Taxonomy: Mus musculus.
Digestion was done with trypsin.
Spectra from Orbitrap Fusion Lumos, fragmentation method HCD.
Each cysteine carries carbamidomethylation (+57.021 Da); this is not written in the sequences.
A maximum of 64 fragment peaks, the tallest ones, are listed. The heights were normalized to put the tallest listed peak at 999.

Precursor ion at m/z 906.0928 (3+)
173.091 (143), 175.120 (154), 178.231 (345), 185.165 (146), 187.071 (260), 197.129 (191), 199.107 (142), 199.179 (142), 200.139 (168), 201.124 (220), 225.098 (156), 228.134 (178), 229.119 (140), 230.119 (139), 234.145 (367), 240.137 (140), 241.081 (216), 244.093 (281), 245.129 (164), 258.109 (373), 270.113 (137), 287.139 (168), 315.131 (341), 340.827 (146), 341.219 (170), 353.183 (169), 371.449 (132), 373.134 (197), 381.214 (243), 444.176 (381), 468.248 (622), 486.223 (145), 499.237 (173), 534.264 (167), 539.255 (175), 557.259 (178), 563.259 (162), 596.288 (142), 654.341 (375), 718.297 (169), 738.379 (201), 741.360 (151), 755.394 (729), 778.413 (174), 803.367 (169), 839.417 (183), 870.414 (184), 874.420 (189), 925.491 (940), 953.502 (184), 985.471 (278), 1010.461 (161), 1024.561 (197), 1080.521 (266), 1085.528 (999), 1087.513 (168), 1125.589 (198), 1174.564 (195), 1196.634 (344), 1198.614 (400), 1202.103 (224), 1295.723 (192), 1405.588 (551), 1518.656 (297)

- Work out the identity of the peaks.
  y2+ = 234.145, y3+ = 381.214, y4+ = 468.248, y6+ = 654.341, y7+ = 755.394, y9+ = 925.491, y10+ = 1085.528, y11+ = 1198.614, y15++ = 839.417, y19++ = 1080.521, b2+ = 187.071, b3+ = 315.131, b4+ = 444.176, b5+ = 557.259, b12+ = 1405.588, b13+ = 1518.656, y7-NH3+ = 738.379, y10-H2O++ = 534.264, y16-NH3++ = 874.420, b5-H2O+ = 539.255, a3+ = 287.139, int. NI-CO = 200.139, int. SH = 225.098, int. NI = 228.134, int. DQ = 244.093, int. QE = 258.109, int. NII = 341.219, int. DQE = 373.134, int. DQEL = 486.223

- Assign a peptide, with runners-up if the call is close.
  ADQELMTYSHDNIICGITSVSFSK [very strong, 99%]

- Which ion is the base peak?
  m/z 1085.528 is identified as y10+, representing the last 10 residues (CGITSVSFSK), charge 1+.